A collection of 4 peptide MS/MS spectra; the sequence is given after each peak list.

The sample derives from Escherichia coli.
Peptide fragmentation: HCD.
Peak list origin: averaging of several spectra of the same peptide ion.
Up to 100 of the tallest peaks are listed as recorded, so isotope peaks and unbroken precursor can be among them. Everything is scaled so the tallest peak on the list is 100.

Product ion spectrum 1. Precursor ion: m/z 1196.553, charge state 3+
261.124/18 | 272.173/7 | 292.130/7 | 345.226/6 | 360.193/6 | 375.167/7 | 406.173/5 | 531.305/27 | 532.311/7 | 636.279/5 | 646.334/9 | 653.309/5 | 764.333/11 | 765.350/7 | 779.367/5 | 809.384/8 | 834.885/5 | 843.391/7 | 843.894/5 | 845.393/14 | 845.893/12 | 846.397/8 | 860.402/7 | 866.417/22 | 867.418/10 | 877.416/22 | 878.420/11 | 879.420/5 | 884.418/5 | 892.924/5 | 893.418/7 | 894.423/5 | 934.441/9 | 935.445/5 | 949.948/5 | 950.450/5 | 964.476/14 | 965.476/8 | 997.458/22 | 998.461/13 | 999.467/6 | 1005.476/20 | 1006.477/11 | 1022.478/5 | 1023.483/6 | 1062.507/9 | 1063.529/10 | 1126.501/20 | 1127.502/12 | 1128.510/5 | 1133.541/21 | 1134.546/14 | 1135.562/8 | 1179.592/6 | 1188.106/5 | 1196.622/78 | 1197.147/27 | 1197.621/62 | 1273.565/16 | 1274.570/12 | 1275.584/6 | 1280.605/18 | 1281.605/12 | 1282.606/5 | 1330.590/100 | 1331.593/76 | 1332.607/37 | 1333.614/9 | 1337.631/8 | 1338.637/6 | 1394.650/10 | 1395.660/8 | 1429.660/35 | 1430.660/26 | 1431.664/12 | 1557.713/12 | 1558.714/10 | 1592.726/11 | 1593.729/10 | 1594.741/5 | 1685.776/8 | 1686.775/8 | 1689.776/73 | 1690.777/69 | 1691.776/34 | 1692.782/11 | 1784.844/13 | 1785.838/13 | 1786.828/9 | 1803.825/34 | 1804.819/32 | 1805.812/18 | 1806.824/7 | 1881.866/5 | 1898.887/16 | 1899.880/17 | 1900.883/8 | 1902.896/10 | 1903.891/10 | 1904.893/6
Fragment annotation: y3 +LGR at 345.226, y4 +W at 531.305, y5 +D at 646.334, y7 +GY at 866.417, y8 +M at 997.458, y9 +E at 1126.501, y10 +F at 1273.565, y11 +G at 1330.590, y12 +V at 1429.660, y13 +Y at 1592.726, y14 +P at 1689.776, y14^2 at 845.393, y15 +N at 1803.825, y16 +V at 1902.896, b6 at 636.279, b7 +Q at 764.333, b8 +L at 877.416, b9 +G at 934.441, b10 +A at 1005.476, b11 +G at 1062.507, b12 +A at 1133.541, b13 +F at 1280.605, b14 +G at 1337.631, b15 +G at 1394.650, b16 +Y at 1557.713, b16^2 at 779.367, b17 +Q at 1685.776, b17^2 at 843.391, b18 +V at 1784.844, b18^2 at 892.924, b19 +N at 1898.887, b19^2 at 949.948, y15-H2O^2 at 893.418, b8-NH3 at 860.402, b17-NH3^2 at 834.885, b18-NH3^2 at 884.418, b19-NH3 at 1881.866, internal PY at 261.124, internal YQ at 292.130, internal PYV at 360.193, internal NPY at 375.167, internal GGYQ at 406.173, y4 M+1 at 532.311, b17^2 M+1 at 843.894, y14^2 M+1 at 845.893, y14^2 M+2 at 846.397, y7 M+1 at 867.418, b8 M+1 at 878.420, b8 M+2 at 879.420, b9 M+1 at 935.445, b19^2 M+1 at 950.450, y8 M+1 at 998.461, y8 M+2 at 999.467, b10 M+1 at 1006.477, y9 M+1 at 1127.502, y9 M+2 at 1128.510, b12 M+1 at 1134.546, b12 M+2 at 1135.562, y10 M+1 at 1274.570, y10 M+2 at 1275.584, b13 M+1 at 1281.605, b13 M+2 at 1282.606, y11 M+1 at 1331.593, y11 M+2 at 1332.607, y11 M+3 at 1333.614, b14 M+1 at 1338.637, b15 M+1 at 1395.660, y12 M+1 at 1430.660, y12 M+2 at 1431.664, b16 M+1 at 1558.714, y13 M+1 at 1593.729, y13 M+2 at 1594.741, b17 M+1 at 1686.775, y14 M+1 at 1690.777, y14 M+2 at 1691.776, y14 M+3 at 1692.782, b18 M+1 at 1785.838, b18 M+2 at 1786.828, y15 M+1 at 1804.819, y15 M+2 at 1805.812, y15 M+3 at 1806.824, b19 M+1 at 1899.880, b19 M+2 at 1900.883, y16 M+1 at 1903.891, y16 M+2 at 1904.893
Hits:
1) GPTHENQLGAGAFGGYQVNPYVGFEMGYDWLGR	0.99
Formula: C163H227N43O48S
Calculated mass: 3586.6364 Da
Cleavages seen: 24 of 32
Source protein: Outer membrane protein A (ompA, P0A910)
Position in protein: 49-81
Protein's organism: Escherichia coli

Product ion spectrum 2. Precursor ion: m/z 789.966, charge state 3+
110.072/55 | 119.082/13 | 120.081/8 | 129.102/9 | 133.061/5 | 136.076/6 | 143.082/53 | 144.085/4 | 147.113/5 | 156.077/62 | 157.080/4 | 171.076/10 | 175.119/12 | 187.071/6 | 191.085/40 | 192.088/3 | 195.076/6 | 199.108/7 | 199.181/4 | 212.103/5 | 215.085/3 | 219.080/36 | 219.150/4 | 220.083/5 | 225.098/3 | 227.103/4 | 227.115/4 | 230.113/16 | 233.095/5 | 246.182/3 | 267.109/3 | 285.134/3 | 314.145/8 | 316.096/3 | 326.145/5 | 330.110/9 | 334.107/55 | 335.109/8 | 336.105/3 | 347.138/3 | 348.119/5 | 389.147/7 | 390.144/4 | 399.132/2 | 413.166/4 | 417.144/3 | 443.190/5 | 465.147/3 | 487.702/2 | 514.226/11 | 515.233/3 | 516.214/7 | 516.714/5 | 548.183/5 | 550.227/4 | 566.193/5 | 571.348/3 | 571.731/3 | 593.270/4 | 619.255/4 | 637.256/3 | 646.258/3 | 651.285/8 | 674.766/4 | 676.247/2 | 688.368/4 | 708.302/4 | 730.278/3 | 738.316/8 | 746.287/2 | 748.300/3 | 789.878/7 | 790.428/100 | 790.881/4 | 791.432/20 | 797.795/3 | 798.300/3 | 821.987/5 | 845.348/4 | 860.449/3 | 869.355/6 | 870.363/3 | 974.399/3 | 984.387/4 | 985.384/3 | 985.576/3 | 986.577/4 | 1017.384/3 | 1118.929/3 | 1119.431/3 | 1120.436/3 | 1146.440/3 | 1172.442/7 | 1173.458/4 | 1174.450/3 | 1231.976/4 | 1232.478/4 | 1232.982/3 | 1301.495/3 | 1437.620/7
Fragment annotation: y1 +H at 156.077, y2 +A at 227.115, y3 +S at 314.145, y4 +E at 443.190, y5 +A at 514.226, y6 +H at 651.285, y6^2 at 326.145, y7 +S at 738.316, y8 +M at 869.355, y9 +D at 984.387, y11 +GM at 1172.442, y12 +E at 1301.495, b2 +HS at 225.098, b6 at 619.255, internal DMS-H2O at 316.096, internal DMS at 334.107, internal MDMS at 465.147, immonium H at 110.072, y1 M+1 at 157.080, internal DMS M+1 at 335.109, y5 M+1 at 515.233, y8 M+1 at 870.363, y9 M+1 at 985.384, y11 M+1 at 1173.458, y11 M+2 at 1174.450
Hits:
1) HSAHEGMEGMEGMDMSHAESAH	0.98
Formula: C92H138N30O36S4
Calculated mass: 2366.8773 Da
Cleavages seen: 13 of 21

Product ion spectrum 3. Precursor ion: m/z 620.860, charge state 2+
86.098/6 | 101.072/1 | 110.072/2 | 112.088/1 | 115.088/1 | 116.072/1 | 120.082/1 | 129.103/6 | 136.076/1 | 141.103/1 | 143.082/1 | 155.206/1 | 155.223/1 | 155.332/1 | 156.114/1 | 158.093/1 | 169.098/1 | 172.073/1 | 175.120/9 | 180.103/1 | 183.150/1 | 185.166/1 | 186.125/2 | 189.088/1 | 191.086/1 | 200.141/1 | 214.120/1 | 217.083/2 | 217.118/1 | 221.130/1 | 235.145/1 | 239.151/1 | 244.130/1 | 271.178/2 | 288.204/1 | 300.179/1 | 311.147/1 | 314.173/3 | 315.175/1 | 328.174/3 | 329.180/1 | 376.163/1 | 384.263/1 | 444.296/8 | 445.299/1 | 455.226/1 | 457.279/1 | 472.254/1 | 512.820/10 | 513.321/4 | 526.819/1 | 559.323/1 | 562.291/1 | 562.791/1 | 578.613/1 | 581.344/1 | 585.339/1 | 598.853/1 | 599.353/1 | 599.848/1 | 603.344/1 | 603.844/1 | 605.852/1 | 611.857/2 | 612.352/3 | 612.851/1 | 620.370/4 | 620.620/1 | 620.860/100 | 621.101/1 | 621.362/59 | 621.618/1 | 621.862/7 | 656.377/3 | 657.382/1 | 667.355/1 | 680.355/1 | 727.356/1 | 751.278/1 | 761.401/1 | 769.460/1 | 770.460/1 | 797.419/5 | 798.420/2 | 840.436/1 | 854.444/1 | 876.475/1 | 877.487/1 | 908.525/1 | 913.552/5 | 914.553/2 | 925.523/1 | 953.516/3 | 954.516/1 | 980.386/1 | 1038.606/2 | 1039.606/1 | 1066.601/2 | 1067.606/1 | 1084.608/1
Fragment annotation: y1 +R at 175.120, y2 +L at 288.204, y8 at 913.552, y8^2 at 457.279, b2 +GN at 172.073, b3 +R at 328.174, b7 at 727.356, b8 +I at 840.436, b9 +L at 953.516, b10 +L at 1066.601, y1-NH3 at 158.093, y2-NH3 at 271.178, y3-NH3 at 384.263, y9-NH3^2 at 526.819, b3-NH3 at 311.147, a3 at 300.179, a9 at 925.523, a10 at 1038.606, p-H2O^2 at 611.857, p-NH3^2 at 612.352, p^2 at 620.860, immonium L/I at 86.098, immonium R-NH3 at 112.088, b3 M+1 at 329.180, p-NH3^2 M+1 at 612.851, p^2 M+1 at 621.362, p^2 M+2 at 621.862, y8 M+1 at 914.553, b9 M+1 at 954.516, a10 M+1 at 1039.606, b10 M+1 at 1067.606
Hits:
1) GNRPTNSILLR	0.99
Formula: C52H93N19O16
Calculated mass: 1239.7048 Da
Cleavages seen: 6 of 10
Source protein: Glucose-6-phosphate isomerase (pgi, P0A6T1)
Position in protein: 465-475
Protein's organism: Escherichia coli

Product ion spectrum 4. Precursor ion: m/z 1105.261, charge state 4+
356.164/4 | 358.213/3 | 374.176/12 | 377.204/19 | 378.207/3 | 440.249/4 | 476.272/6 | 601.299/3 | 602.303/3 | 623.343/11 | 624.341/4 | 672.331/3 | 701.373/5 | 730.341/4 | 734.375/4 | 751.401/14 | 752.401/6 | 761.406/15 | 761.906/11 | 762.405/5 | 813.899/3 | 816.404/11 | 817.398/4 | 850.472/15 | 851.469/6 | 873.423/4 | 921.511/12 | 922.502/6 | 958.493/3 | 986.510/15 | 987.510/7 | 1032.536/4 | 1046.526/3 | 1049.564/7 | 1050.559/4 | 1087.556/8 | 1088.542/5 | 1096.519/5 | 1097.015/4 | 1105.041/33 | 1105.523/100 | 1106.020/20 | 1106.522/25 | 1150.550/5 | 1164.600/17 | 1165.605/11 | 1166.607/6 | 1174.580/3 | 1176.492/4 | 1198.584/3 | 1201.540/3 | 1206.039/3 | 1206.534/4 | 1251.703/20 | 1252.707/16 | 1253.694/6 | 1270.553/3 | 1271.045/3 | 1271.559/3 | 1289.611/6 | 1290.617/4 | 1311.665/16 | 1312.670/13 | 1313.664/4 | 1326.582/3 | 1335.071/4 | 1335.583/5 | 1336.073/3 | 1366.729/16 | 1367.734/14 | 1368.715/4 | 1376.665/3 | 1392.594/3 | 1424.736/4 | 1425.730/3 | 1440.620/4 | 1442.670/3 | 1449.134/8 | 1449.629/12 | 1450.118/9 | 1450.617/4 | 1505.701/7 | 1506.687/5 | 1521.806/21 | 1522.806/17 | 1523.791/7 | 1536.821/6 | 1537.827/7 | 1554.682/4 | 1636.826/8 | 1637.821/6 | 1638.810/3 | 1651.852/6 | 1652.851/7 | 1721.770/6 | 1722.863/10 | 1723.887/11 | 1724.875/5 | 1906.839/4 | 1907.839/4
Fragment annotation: y3 +TEK at 377.204, y4 +V at 476.272, y5 +F at 623.343, y6 +Q at 751.401, y7 +V at 850.472, y8 +A at 921.511, y9 +Q at 1049.564, y10 +D at 1164.600, y11 +F at 1311.665, y12 +L at 1424.736, y13 +P at 1521.806, y13^2 at 761.406, y14 +D at 1636.826, b6 at 701.373, b7 +D at 816.404, b8 +G at 873.423, b9 +I at 986.510, b10 +T at 1087.556, b11 +S at 1174.580, b12 +D at 1289.611, b13 +S at 1376.665, b14 +E at 1505.701, b16 +SE at 1721.770, b19 +GGA at 1906.839, b25^2 at 1206.039, b26^2 +E at 1270.553, b27^2 +E at 1335.071, b29^2 +LD at 1449.134, y6-NH3 at 734.375, y9-NH3 at 1032.536, b27-NH3^2 at 1326.582, b29-NH3^2 at 1440.620, internal PLF at 358.213, internal PLFDQ at 601.299, internal PLFDQA at 672.331, y3 M+1 at 378.207, y5 M+1 at 624.341, y6 M+1 at 752.401, y13^2 M+1 at 761.906, y13^2 M+2 at 762.405, b7 M+1 at 817.398, y7 M+1 at 851.469, y8 M+1 at 922.502, b9 M+1 at 987.510, y9 M+1 at 1050.559, b10 M+1 at 1088.542, y10 M+1 at 1165.605, y10 M+2 at 1166.607, b25^2 M+1 at 1206.534, b26^2 M+1 at 1271.045, b26^2 M+2 at 1271.559, b12 M+1 at 1290.617, y11 M+1 at 1312.670, y11 M+2 at 1313.664, b27^2 M+1 at 1335.583, b27^2 M+2 at 1336.073, y12 M+1 at 1425.730, b29^2 M+1 at 1449.629, b29^2 M+2 at 1450.118, b29^2 M+3 at 1450.617, b14 M+1 at 1506.687, y13 M+1 at 1522.806, y13 M+2 at 1523.791, y14 M+1 at 1637.821, y14 M+2 at 1638.810, b19 M+1 at 1907.839
Hits:
1) GRPQYVDGITSDSESEGGAGGFDGAEELDPLFDQAVQFVTEK	0.99
Formula: C191H285N49O72
Calculated mass: 4417.0146 Da
Cleavages seen: 26 of 41
Source protein: DNA translocase FtsK (ftsK, P46889)
Position in protein: 1238-1279
Protein's organism: Escherichia coli